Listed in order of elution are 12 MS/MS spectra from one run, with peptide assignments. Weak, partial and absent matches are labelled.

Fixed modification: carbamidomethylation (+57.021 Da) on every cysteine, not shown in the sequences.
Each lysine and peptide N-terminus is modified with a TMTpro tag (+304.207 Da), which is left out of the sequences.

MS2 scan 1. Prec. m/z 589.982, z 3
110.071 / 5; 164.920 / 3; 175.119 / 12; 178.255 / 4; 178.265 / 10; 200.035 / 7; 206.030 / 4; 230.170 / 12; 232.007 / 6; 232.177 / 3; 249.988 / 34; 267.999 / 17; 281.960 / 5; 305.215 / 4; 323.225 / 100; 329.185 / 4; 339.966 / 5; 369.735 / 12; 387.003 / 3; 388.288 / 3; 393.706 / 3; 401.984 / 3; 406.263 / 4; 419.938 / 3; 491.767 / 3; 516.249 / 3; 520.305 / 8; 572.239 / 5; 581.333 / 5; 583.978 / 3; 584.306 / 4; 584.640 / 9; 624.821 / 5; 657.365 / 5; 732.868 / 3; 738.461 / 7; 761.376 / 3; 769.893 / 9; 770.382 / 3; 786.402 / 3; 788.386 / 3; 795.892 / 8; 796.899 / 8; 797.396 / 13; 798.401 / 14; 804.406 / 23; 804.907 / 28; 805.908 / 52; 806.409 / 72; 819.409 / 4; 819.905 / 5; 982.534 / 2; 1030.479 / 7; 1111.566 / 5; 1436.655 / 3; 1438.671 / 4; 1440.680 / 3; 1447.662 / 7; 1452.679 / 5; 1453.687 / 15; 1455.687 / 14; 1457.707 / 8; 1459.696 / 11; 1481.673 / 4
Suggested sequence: TNHEEDKMR
P(correct): 90%
Molecular formula: C61[13C]14H124N18[15N]4O24S | Calculated monoisotopic mass: 1766.9231 Da | Bond coverage: 6 of 8 | Stretches of unproven order: E5-D6, K7-M8
Marked peaks:
369.74 y3++
175.12 y1
520.31 b2
1030.48 b6
738.46 y3
110.07 imm(H)
657.37 b3
624.82 y7++
1111.57 y6
406.26 b1
305.22 cleaved tag
584.31 precursor-NH3+++
329.19 b3++
393.71 b4++
583.98 precursor-H2O+++
786.40 b4
491.77 y5++
982.53 y5

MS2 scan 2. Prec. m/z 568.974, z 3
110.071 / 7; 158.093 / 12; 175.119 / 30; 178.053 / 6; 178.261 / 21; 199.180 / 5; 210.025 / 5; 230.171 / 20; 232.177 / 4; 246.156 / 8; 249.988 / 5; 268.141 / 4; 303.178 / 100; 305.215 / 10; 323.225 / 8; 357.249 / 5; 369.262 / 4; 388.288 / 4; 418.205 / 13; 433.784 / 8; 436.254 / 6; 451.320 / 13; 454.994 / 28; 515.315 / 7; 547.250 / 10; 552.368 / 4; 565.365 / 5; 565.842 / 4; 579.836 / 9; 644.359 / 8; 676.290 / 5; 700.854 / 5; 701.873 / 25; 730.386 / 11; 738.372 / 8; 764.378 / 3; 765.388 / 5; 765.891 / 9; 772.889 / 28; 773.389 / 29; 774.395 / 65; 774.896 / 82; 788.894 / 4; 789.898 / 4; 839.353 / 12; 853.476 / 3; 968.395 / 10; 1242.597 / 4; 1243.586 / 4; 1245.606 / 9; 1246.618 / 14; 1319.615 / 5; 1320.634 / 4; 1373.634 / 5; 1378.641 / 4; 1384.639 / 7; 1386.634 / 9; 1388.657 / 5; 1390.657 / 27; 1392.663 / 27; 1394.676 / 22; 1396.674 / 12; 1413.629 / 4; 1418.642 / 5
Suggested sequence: KEYEEDGAR
P(correct): 99%
Molecular formula: C61[13C]14H119N15[15N]4O25 | Calculated monoisotopic mass: 1703.8976 Da | Bond coverage: 8 of 8 | Stretches of unproven order: none
Marked peaks:
303.18 y3
175.12 y1
701.87 b6++
418.21 y4
839.35 y7
158.09 y1-NH3
730.39 b7++
547.25 y5
305.22 cleaved tag
968.40 y8
579.84 b4++
433.78 b2++
644.36 b5++
246.16 y2
515.32 b3++
676.29 y6
369.26 b1++

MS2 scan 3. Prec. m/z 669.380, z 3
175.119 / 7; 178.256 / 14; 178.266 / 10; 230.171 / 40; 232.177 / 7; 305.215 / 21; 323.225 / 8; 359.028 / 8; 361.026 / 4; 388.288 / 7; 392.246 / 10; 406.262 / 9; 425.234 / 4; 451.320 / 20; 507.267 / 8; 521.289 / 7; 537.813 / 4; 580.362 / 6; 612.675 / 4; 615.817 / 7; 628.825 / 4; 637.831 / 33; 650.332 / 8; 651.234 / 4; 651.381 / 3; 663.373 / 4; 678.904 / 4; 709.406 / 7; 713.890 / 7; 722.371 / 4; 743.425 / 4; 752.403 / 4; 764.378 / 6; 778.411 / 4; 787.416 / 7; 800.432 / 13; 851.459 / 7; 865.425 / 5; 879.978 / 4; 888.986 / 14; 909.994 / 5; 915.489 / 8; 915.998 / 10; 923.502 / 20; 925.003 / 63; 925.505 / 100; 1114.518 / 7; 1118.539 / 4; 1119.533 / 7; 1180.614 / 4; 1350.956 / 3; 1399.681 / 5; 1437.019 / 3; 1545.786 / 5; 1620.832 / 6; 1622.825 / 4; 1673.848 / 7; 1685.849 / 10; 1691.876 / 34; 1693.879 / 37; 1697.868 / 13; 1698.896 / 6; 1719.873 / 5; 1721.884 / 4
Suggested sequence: SEENTKEEK
P(correct): 90%
Molecular formula: C67[13C]21H147N15[15N]6O30 | Calculated monoisotopic mass: 2005.1149 Da | Bond coverage: 8 of 8 | Stretches of unproven order: none
Marked peaks:
305.22 cleaved tag
451.32 y1
392.25 b1
650.33 b3
709.41 y3
713.89 b7++
521.29 b2
764.38 b4
580.36 y2
865.43 b5
663.37 precursor-H2O+++
778.41 b8++
678.90 y6++
743.43 y7++

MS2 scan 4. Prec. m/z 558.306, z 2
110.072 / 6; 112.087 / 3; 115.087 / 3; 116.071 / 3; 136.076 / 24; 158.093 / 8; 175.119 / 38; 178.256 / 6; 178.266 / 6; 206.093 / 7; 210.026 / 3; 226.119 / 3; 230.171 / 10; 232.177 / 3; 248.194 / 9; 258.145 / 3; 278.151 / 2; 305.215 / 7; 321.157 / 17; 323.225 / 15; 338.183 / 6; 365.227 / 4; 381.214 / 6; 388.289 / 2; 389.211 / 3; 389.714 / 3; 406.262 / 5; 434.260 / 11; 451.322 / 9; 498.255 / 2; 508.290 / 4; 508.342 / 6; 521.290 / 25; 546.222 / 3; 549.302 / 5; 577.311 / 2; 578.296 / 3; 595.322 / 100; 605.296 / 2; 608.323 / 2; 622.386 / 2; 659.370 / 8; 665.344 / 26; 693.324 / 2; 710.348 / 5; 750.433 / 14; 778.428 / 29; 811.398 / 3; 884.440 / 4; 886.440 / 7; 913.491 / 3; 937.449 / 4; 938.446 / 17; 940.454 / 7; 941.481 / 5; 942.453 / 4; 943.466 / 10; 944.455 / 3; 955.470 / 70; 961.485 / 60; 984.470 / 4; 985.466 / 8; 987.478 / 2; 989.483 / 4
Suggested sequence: TDSGLYR
P(correct): 99%
Molecular formula: C42[13C]7H79N11[15N]2O16 | Calculated monoisotopic mass: 1114.5943 Da | Bond coverage: 6 of 6 | Stretches of unproven order: none
Marked peaks:
595.32 y5
175.12 y1
778.43 b5
665.34 b4
521.29 b2
136.08 imm(Y)
321.16 y2-NH3
750.43 a5
158.09 y1-NH3
305.22 cleaved tag
338.18 y2
406.26 b1
710.35 y6
549.30 precursor-H2O++
508.29 y4
258.15 SGL internal
578.30 y5-NH3
112.09 imm(R-NH3)
608.32 b3
577.31 y5-H2O
693.32 y6-NH3

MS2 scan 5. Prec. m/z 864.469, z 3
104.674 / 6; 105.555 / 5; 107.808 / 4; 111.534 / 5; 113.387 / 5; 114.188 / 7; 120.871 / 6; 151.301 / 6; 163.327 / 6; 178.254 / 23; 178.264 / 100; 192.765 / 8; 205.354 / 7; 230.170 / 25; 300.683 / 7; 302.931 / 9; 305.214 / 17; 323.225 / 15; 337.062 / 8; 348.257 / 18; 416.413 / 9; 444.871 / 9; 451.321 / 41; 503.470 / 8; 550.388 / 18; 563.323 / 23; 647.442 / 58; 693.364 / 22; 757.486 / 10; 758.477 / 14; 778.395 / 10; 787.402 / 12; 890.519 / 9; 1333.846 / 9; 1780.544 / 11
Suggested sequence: EKGSDMESTQDQPVK
P(correct): 99%
Molecular formula: C91[13C]21H186N22[15N]6O38S | Calculated monoisotopic mass: 2590.3730 Da | Bond coverage: 7 of 14 | Stretches of unproven order: E1-D5, M6-E7, S8-T9, D11-Q12
Marked peaks:
647.44 y3
451.32 y1
563.32 b5++
693.36 b7++
550.39 y2
305.21 cleaved tag
758.48 y4-NH3
787.40 b9++
757.49 y4-H2O
778.40 b9-H2O++
890.52 y5

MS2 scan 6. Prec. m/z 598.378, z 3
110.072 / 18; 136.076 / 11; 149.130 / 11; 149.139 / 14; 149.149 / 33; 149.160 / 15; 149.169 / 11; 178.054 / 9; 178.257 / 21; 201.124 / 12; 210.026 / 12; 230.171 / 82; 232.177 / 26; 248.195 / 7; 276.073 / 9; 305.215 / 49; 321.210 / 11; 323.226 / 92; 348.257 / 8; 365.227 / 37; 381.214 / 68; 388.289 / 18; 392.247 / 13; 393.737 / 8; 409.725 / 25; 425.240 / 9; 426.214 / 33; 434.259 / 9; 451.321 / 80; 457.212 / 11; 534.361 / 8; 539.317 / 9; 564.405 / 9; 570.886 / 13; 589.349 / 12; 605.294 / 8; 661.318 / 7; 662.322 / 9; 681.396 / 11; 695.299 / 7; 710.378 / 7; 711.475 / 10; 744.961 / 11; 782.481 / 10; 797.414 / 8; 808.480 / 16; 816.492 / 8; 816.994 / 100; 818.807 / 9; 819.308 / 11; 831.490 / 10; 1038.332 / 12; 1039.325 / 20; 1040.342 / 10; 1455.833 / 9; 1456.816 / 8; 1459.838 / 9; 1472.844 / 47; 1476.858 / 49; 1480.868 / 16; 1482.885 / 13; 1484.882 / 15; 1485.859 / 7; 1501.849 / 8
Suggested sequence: SFNGSLKK
P(correct): 90%
Molecular formula: C63[13C]21H140N14[15N]6O21 | Calculated monoisotopic mass: 1792.1029 Da | Bond coverage: 6 of 7 | Stretches of unproven order: L6-K7
Marked peaks:
451.32 y1
305.22 cleaved tag
570.89 y5++
392.25 b1
539.32 b2
797.41 b5
710.38 b4

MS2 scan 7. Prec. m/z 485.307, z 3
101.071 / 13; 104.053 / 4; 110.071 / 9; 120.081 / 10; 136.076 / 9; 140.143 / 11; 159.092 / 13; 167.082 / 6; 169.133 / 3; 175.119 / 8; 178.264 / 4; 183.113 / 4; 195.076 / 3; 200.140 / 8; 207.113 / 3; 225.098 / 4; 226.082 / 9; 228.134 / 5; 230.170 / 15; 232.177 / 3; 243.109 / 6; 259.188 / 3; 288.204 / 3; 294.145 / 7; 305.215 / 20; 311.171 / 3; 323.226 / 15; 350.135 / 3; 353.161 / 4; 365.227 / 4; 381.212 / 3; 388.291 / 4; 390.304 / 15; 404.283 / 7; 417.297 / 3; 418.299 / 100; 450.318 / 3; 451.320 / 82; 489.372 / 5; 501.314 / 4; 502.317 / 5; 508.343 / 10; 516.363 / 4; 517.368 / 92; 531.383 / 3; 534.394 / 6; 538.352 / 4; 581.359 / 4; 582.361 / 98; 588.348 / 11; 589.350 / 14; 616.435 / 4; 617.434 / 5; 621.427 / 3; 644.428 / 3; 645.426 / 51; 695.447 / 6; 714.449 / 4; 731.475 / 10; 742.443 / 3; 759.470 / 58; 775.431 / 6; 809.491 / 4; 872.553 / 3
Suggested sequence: LVQNIMK
P(correct): 99%
Molecular formula: C53[13C]14H118N12[15N]4O16S | Calculated monoisotopic mass: 1452.8984 Da | Bond coverage: 6 of 6 | Stretches of unproven order: none
Marked peaks:
418.30 b1
582.36 y2
517.37 b2
451.32 y1
759.47 b4
645.43 b3
305.22 cleaved tag
390.30 a1
101.07 imm(Q)
731.48 a4
200.14 VQ-CO internal
243.11 QN internal
695.45 y3
489.37 a2
228.13 VQ internal
617.43 a3
809.49 y4
104.05 imm(M)
742.44 b4-NH3
872.55 b5

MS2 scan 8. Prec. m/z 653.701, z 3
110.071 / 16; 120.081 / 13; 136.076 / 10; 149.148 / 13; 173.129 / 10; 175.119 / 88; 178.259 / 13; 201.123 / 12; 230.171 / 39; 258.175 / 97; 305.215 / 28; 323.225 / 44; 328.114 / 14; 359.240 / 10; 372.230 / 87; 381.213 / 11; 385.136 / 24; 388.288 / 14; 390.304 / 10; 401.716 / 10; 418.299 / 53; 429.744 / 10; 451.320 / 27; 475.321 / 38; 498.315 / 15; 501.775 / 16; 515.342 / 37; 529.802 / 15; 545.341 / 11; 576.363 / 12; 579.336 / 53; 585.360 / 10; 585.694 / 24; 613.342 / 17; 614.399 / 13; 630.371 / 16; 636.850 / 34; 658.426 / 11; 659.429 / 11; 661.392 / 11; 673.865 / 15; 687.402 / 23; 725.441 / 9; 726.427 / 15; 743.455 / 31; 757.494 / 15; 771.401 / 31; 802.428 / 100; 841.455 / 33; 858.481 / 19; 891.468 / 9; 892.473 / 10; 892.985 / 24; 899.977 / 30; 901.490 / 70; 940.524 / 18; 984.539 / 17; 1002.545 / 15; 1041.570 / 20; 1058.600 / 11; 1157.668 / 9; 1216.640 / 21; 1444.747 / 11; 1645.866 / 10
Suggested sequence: LGPDDVTVDIDAIRR
P(correct): 99%
Molecular formula: C78[13C]7H144N22[15N]2O28 | Calculated monoisotopic mass: 1958.0757 Da | Bond coverage: 11 of 14 | Stretches of unproven order: P3-D4, A12-R14
Marked peaks:
802.43 b5
258.18 y4++
175.12 y1
372.23 y6++
901.49 b6
418.30 b1
579.34 y10++
475.32 b2
515.34 y4
636.85 y11++
841.46 y7-NH3
743.46 y6
771.40 y14++
305.22 cleaved tag
892.99 b14++
385.14 GPDD internal
687.40 b4
1216.64 b9
1041.57 y9-NH3
858.48 y7
940.52 y8-NH3
984.54 b7-H2O
613.34 y5-NH3
630.37 y5
498.32 y4-NH3
726.43 y6-NH3
529.80 y9++
1002.55 b7
328.11 PDD internal
201.12 VT internal
1058.60 y9
1444.75 b11
429.74 y7++
390.30 a1
173.13 VT-CO internal
725.44 y6-H2O
1157.67 y10

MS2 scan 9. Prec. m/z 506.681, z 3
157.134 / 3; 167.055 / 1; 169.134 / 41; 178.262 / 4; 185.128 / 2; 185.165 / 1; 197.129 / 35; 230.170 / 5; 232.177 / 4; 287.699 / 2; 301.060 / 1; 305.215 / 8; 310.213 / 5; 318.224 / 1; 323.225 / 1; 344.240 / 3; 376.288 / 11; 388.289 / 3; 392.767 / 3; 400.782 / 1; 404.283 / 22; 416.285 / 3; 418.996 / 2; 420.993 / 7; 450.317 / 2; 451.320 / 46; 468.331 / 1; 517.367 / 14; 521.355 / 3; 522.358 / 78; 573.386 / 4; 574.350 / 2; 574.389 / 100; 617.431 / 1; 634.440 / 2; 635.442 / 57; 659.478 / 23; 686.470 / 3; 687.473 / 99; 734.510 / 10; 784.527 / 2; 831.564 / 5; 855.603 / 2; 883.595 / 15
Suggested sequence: VLGIPVIAK
P(correct): 99%
Molecular formula: C60[13C]14H130N12[15N]4O16 | Calculated monoisotopic mass: 1517.0202 Da | Bond coverage: 8 of 8 | Stretches of unproven order: none
Marked peaks:
574.39 b3
687.47 b4
522.36 y2
635.44 y3
451.32 y1
169.13 PV-CO internal
197.13 PV internal
659.48 a4
404.28 b1
883.60 b6
517.37 b2
376.29 a1
734.51 y4
305.22 cleaved tag
310.21 IPV internal
831.56 y5
416.29 y5++
157.13 IA-CO internal
855.60 a6
185.13 IA internal
784.53 b5
318.22 y3++
617.43 y3-H2O

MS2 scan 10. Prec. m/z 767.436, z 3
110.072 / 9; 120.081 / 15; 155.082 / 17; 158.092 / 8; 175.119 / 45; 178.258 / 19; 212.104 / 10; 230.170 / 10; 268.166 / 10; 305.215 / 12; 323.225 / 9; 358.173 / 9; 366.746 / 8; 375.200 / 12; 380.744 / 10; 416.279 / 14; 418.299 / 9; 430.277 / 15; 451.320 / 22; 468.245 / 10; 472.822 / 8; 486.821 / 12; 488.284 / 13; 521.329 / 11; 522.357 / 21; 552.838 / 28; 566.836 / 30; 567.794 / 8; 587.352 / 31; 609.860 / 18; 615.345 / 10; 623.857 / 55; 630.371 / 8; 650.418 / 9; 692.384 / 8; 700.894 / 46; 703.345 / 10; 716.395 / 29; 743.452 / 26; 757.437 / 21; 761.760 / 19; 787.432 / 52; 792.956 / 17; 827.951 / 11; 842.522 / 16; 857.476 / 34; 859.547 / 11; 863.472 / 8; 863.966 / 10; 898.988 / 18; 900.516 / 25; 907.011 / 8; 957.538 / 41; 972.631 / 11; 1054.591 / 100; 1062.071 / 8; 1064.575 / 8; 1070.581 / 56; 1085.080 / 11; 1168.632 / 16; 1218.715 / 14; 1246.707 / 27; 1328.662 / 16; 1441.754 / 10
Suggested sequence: RWLVLCNPGLAEVIAER
P(correct): 99%
Molecular formula: C97[13C]7H171N27[15N]2O27S | Calculated monoisotopic mass: 2299.2795 Da | Bond coverage: 13 of 16 | Stretches of unproven order: R1-L3, A15-E16
Marked peaks:
1054.59 y10
623.86 b7++
787.43 y7
700.89 b9++
175.12 y1
957.54 y9
857.48 b12++
587.35 y5
566.84 b6++
716.40 y6
1246.71 b7
743.45 b3-NH3
900.52 y8
757.44 b10++
761.76 precursor-NH3+++
155.08 PG internal
792.96 b11++
1168.63 y11
1328.66 y12
842.52 b4-NH3
430.28 b4++
1218.72 a7
488.28 y4
305.22 cleaved tag
375.20 y3
486.82 b5++
972.63 b5
859.55 b4
468.25 PGLAE internal
212.10 NP internal
615.35 b7-NH3++
1441.75 y13
268.17 PGL internal
380.74 b3++
358.17 y3-NH3
630.37 b2-NH3
907.01 b13++
158.09 y1-NH3
692.38 b9-NH3++

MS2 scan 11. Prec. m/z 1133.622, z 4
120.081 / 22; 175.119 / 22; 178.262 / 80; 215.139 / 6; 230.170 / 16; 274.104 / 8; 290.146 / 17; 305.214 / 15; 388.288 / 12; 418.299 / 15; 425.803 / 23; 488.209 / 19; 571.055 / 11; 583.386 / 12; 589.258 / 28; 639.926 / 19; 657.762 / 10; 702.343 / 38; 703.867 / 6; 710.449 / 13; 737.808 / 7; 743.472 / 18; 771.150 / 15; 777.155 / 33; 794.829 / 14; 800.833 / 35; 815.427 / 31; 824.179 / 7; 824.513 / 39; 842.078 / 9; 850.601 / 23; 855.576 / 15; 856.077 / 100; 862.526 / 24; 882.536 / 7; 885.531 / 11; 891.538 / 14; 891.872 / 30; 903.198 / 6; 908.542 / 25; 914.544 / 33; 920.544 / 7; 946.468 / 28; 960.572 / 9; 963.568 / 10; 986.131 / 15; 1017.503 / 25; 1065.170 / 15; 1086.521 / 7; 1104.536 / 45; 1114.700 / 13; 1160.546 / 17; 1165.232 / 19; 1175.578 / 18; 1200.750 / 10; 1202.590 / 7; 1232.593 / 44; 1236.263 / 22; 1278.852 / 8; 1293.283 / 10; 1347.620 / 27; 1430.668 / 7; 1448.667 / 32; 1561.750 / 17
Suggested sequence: LKPAFIKPYGTVTAANSSFLTDGASAMLIM[Oxidation]SEDR
P(correct): 50%
Could also be: LKPAFIKPYGTVTAANSSFLTDGASAM[Oxidation]LIMSEDR [35%]
The doubt is over which residue is modified.
Marked peaks for the first candidate:
856.08 b7++
1104.54 y10-CH4SO
1232.59 y12-CH4SO
824.51 b15+++
702.34 y6-CH4SO
800.83 b14+++
777.16 b13+++
1448.67 y14-CH4SO
815.43 y7-CH4SO
891.87 b17+++ 13C
946.47 y8-CH4SO
589.26 y5-CH4SO
1347.62 y13-CH4SO
1017.50 y9-CH4SO
862.53 b16+++
850.60 b2
425.80 b2++
175.12 y1
1236.26 b15++
120.08 imm(F)
488.21 y4-H2O
639.93 b6++
1165.23 b13++
1175.58 y11-CH4SO
743.47 b12+++
290.15 y2
1561.75 y15-CH4SO
986.13 b9++
418.30 b1
305.21 cleaved tag
1065.17 b11++
891.54 b17+++
710.45 b11+++
1114.70 b12++
583.39 b5++
571.06 b7+++
1200.75 b14++
657.76 b9+++
1293.28 b16++
1278.85 b6
274.10 TDG internal
920.54 b18+++
215.14 LT internal

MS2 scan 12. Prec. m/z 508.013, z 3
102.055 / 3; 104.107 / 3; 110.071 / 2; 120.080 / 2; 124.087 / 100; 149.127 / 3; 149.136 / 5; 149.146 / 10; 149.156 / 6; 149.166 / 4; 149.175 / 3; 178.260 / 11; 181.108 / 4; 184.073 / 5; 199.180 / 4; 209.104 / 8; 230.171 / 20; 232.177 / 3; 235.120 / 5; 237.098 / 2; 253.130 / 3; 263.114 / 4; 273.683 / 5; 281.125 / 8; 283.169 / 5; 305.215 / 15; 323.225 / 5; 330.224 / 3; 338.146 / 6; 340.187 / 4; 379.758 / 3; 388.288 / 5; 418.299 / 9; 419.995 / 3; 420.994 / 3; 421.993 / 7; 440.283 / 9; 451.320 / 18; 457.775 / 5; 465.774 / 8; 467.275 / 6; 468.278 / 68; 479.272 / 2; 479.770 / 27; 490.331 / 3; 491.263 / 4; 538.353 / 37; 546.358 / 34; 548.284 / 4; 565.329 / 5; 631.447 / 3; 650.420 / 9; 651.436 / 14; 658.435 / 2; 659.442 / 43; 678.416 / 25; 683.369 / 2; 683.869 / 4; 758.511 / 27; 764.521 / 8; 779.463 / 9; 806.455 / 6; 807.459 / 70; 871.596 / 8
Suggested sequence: LQLVLLSK
P(correct): 99%
Molecular formula: C59[13C]14H130N12[15N]4O17 | Calculated monoisotopic mass: 1521.0151 Da | Bond coverage: 7 of 7 | Stretches of unproven order: none
Marked peaks:
659.44 b3
538.35 y2
546.36 b2
758.51 b4
451.32 y1
305.22 cleaved tag
651.44 y3
418.30 b1
764.52 y4
871.60 b5
631.45 a3

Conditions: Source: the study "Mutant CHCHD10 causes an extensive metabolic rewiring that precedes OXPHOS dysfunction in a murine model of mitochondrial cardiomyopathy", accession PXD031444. The sample was obtained from Mus musculus. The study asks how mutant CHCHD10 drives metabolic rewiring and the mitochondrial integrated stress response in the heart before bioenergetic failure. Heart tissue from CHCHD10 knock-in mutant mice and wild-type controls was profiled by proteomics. Sample details: material: heart. Cleaved with trypsin. Setup: Orbitrap Fusion Lumos, HCD.